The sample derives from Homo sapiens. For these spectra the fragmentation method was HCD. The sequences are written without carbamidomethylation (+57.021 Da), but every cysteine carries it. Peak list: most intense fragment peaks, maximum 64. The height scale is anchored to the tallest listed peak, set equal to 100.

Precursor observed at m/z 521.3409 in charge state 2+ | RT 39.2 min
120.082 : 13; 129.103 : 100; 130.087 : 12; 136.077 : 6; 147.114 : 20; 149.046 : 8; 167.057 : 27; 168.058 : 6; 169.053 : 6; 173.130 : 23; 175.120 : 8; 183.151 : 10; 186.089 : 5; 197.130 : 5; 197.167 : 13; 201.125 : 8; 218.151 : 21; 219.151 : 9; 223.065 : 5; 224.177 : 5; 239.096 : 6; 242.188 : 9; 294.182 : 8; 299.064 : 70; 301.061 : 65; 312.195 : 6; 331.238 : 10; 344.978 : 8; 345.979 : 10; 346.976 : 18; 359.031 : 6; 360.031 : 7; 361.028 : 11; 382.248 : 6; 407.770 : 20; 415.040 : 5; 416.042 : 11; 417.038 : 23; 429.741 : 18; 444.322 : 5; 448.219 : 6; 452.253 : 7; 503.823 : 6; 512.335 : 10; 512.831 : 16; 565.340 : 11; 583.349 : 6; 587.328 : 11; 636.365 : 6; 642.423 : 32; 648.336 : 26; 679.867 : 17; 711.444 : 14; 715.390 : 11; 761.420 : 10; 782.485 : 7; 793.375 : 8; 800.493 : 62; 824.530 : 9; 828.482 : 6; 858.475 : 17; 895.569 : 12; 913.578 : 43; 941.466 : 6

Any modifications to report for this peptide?
No, nothing to report.

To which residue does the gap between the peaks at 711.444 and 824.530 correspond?
Observed 113.086, residue mass 113.084, matched to leucine or isoleucine (L/I).

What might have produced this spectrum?
  KLGTPTLLAK [confident]

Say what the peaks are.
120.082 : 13 ?; 129.103 : 100 y1-H2O; 130.087 : 12 y1-NH3; 136.077 : 6 ?; 147.114 : 20 y1; 149.046 : 8 ?; 167.057 : 27 ?; 168.058 : 6 ?; 169.053 : 6 ?; 173.130 : 23 ?; 175.120 : 8 ?; 183.151 : 10 ?; 186.089 : 5 ?; 197.130 : 5 ?; 197.167 : 13 ?; 201.125 : 8 y2-NH3; 218.151 : 21 y2; 219.151 : 9 ?; 223.065 : 5 ?; 224.177 : 5 b2-H2O; 239.096 : 6 ?; 242.188 : 9 b2; 294.182 : 8 internal PTL-H2O; 299.064 : 70 ?; 301.061 : 65 ?; 312.195 : 6 internal PTL; 331.238 : 10 y3; 344.978 : 8 ?; 345.979 : 10 ?; 346.976 : 18 ?; 359.031 : 6 ?; 360.031 : 7 ?; 361.028 : 11 ?; 382.248 : 6 b4-H2O; 407.770 : 20 ?; 415.040 : 5 ?; 416.042 : 11 ?; 417.038 : 23 ?; 429.741 : 18 ?; 444.322 : 5 y4; 448.219 : 6 ?; 452.253 : 7 ?; 503.823 : 6 ?; 512.335 : 10 prec-H2O^2; 512.831 : 16 prec-NH3^2; 565.340 : 11 ?; 583.349 : 6 ?; 587.328 : 11 ?; 636.365 : 6 ?; 642.423 : 32 y6; 648.336 : 26 ?; 679.867 : 17 ?; 711.444 : 14 b7; 715.390 : 11 ?; 761.420 : 10 ?; 782.485 : 7 y8-H2O; 793.375 : 8 ?; 800.493 : 62 y8; 824.530 : 9 b8; 828.482 : 6 ?; 858.475 : 17 ?; 895.569 : 12 b9; 913.578 : 43 y9; 941.466 : 6 ?

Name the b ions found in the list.
b2, b7, b8 and b9.

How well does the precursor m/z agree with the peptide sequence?
m/z (calc) = 521.3370; error = +7.5 ppm.

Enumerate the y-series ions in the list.
y1, y2, y3, y4, y6, y8 and y9.

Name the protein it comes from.
CUB domain-containing protein 1 (CDCP1, Q9H5V8), residues 45 to 54.